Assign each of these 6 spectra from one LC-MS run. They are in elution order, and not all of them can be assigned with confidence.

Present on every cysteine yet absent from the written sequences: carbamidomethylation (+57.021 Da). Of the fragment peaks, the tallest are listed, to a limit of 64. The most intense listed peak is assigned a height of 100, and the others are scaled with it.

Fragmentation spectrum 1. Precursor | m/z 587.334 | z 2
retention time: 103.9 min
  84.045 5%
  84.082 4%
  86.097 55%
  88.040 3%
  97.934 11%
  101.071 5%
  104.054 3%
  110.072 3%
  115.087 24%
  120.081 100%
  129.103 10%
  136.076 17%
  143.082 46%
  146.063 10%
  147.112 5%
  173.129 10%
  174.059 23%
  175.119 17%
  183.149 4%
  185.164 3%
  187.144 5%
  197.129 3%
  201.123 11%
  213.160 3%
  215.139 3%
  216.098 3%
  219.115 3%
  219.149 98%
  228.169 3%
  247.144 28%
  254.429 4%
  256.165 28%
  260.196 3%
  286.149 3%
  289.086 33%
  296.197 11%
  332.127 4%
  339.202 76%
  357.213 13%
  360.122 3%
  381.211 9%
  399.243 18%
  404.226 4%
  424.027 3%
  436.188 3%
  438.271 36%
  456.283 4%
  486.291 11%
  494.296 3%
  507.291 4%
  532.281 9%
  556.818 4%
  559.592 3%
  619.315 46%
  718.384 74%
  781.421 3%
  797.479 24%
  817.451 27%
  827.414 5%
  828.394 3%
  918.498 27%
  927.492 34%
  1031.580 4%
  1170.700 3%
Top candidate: [Carbamyl]-VLTVVSQTQR
Confidence: 0.90
Formula: C49H88N16O17 | Calculated monoisotopic mass: 1172.6513 Da | Explained intensity: 52% | From protein: Large ribosomal subunit protein uL29 (NEMVEDRAFT_v1g246818, A7SQT2) | Precursor neutral mass: 1172.653 Da
Peak labels: 84.045 imm(Q-NH3), 86.097 imm(L/I), 101.071 imm(Q), 115.087 a1+, 143.082 b1+, 173.129 TV-CO internal, 175.119 y1+, 187.144 LT-CO internal, 197.129 LT-H2O internal, 201.123 TV internal, 215.139 LT internal, 216.098 SQ internal, 228.169 a2+, 256.165 b2+, 286.149 y2-NH3+, 339.202 b3-H2O+, 357.213 b3+, 404.226 y3+, 438.271 b4-H2O+, 456.283 b4+, 507.291 y9-H2O++, 532.281 y4+, 619.315 y5+, 718.384 y6+, 817.451 y7+, 918.498 y8+, 1031.580 y9+

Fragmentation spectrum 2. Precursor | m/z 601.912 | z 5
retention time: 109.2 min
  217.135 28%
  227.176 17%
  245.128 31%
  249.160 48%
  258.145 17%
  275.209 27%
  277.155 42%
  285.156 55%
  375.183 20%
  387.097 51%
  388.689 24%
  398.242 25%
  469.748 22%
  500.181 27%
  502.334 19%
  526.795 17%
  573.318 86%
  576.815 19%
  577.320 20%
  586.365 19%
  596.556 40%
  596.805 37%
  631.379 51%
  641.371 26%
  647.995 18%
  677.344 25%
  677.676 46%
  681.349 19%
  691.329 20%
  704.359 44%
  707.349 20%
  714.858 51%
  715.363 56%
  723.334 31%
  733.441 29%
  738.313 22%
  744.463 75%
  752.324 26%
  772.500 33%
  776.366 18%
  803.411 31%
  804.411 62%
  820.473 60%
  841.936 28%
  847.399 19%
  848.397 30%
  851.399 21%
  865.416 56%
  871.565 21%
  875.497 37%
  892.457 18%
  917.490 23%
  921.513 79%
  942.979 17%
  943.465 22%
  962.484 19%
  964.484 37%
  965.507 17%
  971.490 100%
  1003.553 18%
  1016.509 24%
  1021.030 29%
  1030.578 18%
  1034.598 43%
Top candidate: LLDHNNSAVVGTTYKDLCQMIENIKK at M+1
Confidence: 0.99
Formula: C129H214N36O42S2 | Calculated monoisotopic mass: 3003.5158 Da | Explained intensity: 33% | From protein: Caprin-1 dimerization domain-containing protein (NEMVEDRAFT_v1g245801, A7SK30) | Precursor neutral mass: 3004.524 Da (M+1 peak)
Peak labels: 227.176 b2+, 258.145 SAV internal, 275.209 y2+, 388.689 b7-H2O++, 502.334 y4+, 631.379 y5+, 647.995 y16+++, 707.349 b6+, 744.463 y6+, 776.366 b7-H2O+, 841.936 y13++, 847.399 b8-H2O+, 848.397 b8-NH3+, 865.416 b8+, 875.497 y7+, 892.457 y14++, 942.979 y15++, 962.484 y16-H2O++, 964.484 b9+, 971.490 y16++, 1003.553 y8+, 1021.030 y17++

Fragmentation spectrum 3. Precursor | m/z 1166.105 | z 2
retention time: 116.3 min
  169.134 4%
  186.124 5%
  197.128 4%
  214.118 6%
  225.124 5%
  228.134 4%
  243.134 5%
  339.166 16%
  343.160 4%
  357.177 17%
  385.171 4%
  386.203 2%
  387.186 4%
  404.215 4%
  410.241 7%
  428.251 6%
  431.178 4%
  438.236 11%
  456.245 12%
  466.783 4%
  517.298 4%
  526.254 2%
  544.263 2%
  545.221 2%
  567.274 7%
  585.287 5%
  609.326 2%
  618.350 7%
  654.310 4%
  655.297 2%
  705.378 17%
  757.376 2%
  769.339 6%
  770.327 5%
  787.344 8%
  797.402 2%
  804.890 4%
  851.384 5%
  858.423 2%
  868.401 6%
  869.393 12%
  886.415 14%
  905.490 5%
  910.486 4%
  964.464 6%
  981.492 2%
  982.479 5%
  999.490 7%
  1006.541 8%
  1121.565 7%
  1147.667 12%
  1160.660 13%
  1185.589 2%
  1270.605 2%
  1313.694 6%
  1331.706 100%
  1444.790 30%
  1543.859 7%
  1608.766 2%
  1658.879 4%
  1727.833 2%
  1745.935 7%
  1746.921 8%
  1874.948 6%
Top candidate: ELNVESDVLPLDTSISTIQEK at M+1
Confidence: 0.99
Formula: C100H168N24O39 | Calculated monoisotopic mass: 2329.1901 Da | Explained intensity: 79% | From protein: GMP synthase (glutamine-hydrolyzing) (NEMVEDRAFT_v1g191624, A7SNA7) | Precursor neutral mass: 2330.195 Da (M+1 peak)
Peak labels: 186.124 NV-CO internal, 214.118 NV internal, 225.124 b2-H2O+, 228.134 LN internal, 243.134 b2+, 339.166 b3-H2O+, 343.160 NVE internal, 357.177 b3+, 386.203 y3-H2O+, 387.186 y3-NH3+, 404.215 y3+, 428.251 a4+, 431.178 VESD internal, 438.236 b4-H2O+, 456.245 b4+, 517.298 y4+, 567.274 b5-H2O+, 585.287 b5+, 618.350 y5+, 654.310 b6-H2O+, 655.297 b6-NH3+, 705.378 y6+, 769.339 b7-H2O+, 770.327 b7-NH3+, 787.344 b7+, 858.423 a8+, 868.401 b8-H2O+, 869.393 b8-NH3+, 886.415 b8+, 905.490 y8+, 981.492 b9-H2O+, 982.479 b9-NH3+, 999.490 b9+, 1006.541 y9+, 1121.565 y10+, 1313.694 y12-H2O+, 1331.706 y12+, 1444.790 y13+, 1543.859 y14+, 1658.879 y15+, 1874.948 y17+

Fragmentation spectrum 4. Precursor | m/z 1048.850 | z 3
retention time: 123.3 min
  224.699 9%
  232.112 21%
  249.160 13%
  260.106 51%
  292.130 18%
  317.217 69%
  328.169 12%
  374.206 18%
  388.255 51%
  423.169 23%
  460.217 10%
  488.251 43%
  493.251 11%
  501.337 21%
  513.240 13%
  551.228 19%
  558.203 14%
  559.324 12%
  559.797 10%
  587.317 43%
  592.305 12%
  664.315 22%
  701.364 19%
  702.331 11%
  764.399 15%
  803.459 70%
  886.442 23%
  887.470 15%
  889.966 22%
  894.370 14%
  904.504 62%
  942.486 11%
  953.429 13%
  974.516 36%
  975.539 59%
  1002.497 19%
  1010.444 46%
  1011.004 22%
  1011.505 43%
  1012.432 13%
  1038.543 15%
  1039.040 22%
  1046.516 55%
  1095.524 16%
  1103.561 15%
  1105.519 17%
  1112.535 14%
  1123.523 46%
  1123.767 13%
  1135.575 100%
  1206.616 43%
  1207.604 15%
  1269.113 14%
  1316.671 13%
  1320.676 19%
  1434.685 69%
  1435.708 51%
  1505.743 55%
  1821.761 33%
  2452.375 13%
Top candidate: CVYQLGMTGIPIYNVNNACATGSSALALGK at M+1
Confidence: 0.95
Formula: C135H219N37O43S3 | Calculated monoisotopic mass: 3142.5250 Da | Explained intensity: 64% | From protein: Sterol carrier protein 2 (NEMVEDRAFT_v1g207642, A7S6P2) | Precursor neutral mass: 3143.528 Da (M+1 peak)
Peak labels: 232.112 a2+, 260.106 b2+, 292.130 YQ internal, 317.217 y3+, 374.206 PIY internal, 388.255 y4+, 423.169 b3+, 488.251 PIYN internal, 501.337 y5+, 551.228 b4+, 587.317 PIYNV internal, 664.315 b5+, 701.364 PIYNVN internal, 803.459 y9+, 887.470 y10-NH3+, 904.504 y10+, 953.429 b8+, 975.539 y11+, 1002.497 y20-NH3++, 1010.444 b9+, 1011.004 y20++, 1011.505 y20++ isotope, 1095.524 a10+, 1105.519 b10-H2O+, 1123.523 b10+, 1135.575 y12+, 1206.616 y13+, 1434.685 y15+

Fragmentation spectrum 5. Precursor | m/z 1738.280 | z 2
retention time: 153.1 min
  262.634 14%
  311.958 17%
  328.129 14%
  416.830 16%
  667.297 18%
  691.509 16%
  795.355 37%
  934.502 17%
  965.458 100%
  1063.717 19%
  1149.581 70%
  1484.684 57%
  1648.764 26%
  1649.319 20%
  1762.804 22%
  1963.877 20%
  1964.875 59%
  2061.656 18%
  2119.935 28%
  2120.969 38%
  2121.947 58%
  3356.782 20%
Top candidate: VSAMCGMTSSDLLGVMANYGYDAIGIQNFCAR at M+3
Confidence: 0.45
Other contenders: VSAMCGMTSSDLLGVMAN[Deamidated]YGYDAIGIQNFCAR at M+2 (prob. 0.15)
The extra dalton could be deamidation or an isotope peak.
Precursor neutral mass: 3474.545 Da (M+3 peak)
Peak labels (first sequence): 667.297 y5+, 795.355 y6+, 965.458 y8+, 1149.581 y10+, 1484.684 y13+, 1963.877 y17+, 1964.875 y17+ isotope

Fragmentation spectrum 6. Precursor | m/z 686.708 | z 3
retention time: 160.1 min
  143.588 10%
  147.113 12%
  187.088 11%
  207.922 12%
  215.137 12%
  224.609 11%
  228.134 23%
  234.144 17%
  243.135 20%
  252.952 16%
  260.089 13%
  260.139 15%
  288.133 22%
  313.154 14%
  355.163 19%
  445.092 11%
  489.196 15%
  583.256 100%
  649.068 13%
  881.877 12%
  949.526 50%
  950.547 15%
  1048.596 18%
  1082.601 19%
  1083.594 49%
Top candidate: EILNYDIFVNDIFLLSK at M+2
Confidence: 0.90
Formula: C98H150N20O28 | Calculated monoisotopic mass: 2055.0928 Da | Explained intensity: 24% | Precursor neutral mass: 2057.102 Da (M+2 peak)
Peak labels: 147.113 y1+, 215.137 a2+, 234.144 y2+, 243.135 b2+, 949.526 y8+, 1048.596 y9+

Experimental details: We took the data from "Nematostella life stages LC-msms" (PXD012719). Sampled organism(s): Nematostella vectensis. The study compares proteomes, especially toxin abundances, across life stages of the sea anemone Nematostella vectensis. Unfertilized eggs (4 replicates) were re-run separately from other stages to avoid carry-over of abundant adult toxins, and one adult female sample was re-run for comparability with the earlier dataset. Proteolytic enzyme: trypsin. Spectra from Q Exactive, fragmentation method HCD.